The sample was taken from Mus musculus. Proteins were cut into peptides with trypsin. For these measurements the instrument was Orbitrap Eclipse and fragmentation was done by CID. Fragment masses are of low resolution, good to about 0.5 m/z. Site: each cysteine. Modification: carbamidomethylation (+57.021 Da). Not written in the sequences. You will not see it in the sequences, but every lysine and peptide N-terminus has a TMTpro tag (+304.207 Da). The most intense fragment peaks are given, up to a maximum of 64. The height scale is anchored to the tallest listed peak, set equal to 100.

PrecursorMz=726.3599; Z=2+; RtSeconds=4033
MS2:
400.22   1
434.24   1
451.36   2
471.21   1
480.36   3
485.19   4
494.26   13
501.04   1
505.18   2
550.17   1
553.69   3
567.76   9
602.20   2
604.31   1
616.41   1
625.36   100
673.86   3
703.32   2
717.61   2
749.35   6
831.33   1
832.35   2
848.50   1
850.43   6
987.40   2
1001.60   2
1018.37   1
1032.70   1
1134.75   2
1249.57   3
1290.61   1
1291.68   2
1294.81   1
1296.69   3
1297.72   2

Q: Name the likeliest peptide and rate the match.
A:
1. EAPFTHFDPS	0.99

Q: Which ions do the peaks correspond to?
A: [(703.32, "y6"), (505.18, "b2"), (749.35, "b4"), (987.40, "b6"), (494.26, "b6²⁺"), (567.76, "b7²⁺"), (1249.57, "b8"), (625.36, "b8²⁺"), (673.86, "b9²⁺"), (717.61, "p-H2O²⁺")]

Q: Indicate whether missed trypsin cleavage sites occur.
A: No.

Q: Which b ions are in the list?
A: b2, b4, b6, b7, b8 and b9.